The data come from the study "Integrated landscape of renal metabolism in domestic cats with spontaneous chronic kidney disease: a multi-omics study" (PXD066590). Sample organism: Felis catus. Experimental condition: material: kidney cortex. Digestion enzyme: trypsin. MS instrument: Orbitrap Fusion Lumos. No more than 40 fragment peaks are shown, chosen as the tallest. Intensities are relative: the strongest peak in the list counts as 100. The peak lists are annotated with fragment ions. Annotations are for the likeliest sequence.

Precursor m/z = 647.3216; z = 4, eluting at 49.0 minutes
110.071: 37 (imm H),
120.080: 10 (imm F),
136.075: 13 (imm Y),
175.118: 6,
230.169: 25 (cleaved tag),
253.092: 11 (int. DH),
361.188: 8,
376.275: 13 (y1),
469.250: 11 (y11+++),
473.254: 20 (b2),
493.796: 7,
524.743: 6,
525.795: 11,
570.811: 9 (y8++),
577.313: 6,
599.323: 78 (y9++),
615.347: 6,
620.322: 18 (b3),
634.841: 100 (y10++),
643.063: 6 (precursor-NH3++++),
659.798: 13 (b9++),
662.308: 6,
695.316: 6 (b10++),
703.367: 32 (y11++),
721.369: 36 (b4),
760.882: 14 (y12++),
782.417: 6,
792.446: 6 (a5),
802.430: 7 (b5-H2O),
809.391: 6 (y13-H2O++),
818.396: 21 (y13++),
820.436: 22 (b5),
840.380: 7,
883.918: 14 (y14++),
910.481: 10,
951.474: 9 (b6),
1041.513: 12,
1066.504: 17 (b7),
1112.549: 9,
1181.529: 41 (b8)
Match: [TMT6plex]-QDFTVMDDHAGTYGTGERK[TMT6plex]
Certainty: 0.99
PTMs: a TMT 6/10/11-plex tag on the N-terminus and a TMT 6/10/11-plex tag on K19
Calculated mass: 2585.2586 Da
Intensity explained: 86%
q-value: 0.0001
Species: Felis catus
Neutral mass: 2585.257 Da
Residues the ladder does not order: Q1-D2, T12-R18